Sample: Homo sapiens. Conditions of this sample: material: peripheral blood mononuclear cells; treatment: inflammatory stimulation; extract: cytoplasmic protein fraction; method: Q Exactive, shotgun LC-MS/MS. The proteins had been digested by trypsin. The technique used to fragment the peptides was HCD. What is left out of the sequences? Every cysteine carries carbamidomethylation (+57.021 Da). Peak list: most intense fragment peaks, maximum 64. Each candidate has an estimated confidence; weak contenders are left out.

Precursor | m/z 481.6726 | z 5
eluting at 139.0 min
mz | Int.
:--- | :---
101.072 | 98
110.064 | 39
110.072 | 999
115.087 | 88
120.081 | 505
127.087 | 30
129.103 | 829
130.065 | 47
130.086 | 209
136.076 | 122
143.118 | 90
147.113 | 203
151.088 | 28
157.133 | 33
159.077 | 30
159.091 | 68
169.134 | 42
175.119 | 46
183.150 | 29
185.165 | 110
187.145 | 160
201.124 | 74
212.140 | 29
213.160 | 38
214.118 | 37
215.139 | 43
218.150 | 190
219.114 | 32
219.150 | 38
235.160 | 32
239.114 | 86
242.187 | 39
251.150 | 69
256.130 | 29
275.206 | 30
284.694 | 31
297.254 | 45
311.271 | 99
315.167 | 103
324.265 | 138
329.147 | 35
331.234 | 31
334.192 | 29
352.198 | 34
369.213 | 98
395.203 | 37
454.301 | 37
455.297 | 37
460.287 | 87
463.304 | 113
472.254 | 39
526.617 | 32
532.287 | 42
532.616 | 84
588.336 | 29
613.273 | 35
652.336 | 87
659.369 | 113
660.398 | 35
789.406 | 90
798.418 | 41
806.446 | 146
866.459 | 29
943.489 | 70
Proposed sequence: IKTGPVTLHTQTAIHFAEQIAK [highly likely]
Modified residues: none | Precursor error: -0.3 ppm | From protein: RNA 3'-terminal phosphate cyclase (RTCA, O00442) | Position in protein: 312-333 | Species: Homo sapiens | Measured neutral mass: 2403.327 Da | Order not fixed by the main ion series: I1-K2, T3-L8, H9-I14, E18-Q19
Interpreted peaks: y1+ 147.113; y2+ 218.150; y3+ 331.234; y5+ 588.336; y6+ 659.369; y7+ 806.446; y8++ 472.254; y14+++ 532.287; b2+ 242.187; y1-H2O+ 129.103; y1-NH3+ 130.086; y2-NH3+ 201.124; internal-TG 159.077; internal-TL-CO 187.145; internal-TL 215.139; internal-FA 219.114; internal-HT 239.114; internal-LH 251.150; internal-TGP 256.130; internal-AEQ 329.147; internal-TLH 352.198; imm Q 101.072; imm H 110.072; imm F 120.081